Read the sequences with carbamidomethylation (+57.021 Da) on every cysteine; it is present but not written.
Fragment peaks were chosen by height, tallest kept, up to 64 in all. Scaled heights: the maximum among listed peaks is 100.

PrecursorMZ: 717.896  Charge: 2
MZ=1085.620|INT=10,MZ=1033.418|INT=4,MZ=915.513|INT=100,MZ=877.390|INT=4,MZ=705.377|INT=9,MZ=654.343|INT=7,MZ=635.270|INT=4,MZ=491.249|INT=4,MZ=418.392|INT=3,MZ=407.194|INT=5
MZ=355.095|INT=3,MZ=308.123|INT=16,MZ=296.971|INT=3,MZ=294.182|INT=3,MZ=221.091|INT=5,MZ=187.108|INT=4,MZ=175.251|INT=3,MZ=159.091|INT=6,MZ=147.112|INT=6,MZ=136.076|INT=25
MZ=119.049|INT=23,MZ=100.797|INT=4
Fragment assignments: 915.513 (y8); 136.076 (immonium Y); 308.123 (int SYG); 1085.620 (y10); 705.377 (y6); 147.112 (y1); 221.091 (int YG); 407.194 (b4); 491.249 (y4); 187.108 (b2)
Ranking:
1. VSYGLPITIQSEK - firm
Modified residues: none | Molecular formula: C65H107N15O21 | Calculated mass: 1433.7766 Da | Protein: Peptidase family M56, BlaR1 (Fjoh_1363, A5FK81) | Position in protein: 367-379 | Species: Flavobacterium johnsoniae | Order not fixed by the main ion series: V1-S2, P6-I7, T8-I9, Q10-E12

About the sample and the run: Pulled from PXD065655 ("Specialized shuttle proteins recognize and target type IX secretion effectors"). Species of origin: Flavobacterium johnsoniae. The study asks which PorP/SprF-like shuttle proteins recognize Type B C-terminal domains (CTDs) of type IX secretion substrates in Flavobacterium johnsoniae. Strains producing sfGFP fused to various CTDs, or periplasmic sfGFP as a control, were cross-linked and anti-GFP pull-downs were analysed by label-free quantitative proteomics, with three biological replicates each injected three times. The sample: strain: CJ1827 (streptomycin-resistant derivative of ATCC 17061); material: cell lysate; medium: Casitone Yeast Extract (CYE); extract: anti-GFP co-immunoprecipitation after DSSO cross-linking. Cleaved with trypsin. MS used: Q Exactive Plus. Fragment peaks have been charge-reduced to 1+ wherever their charge could be determined.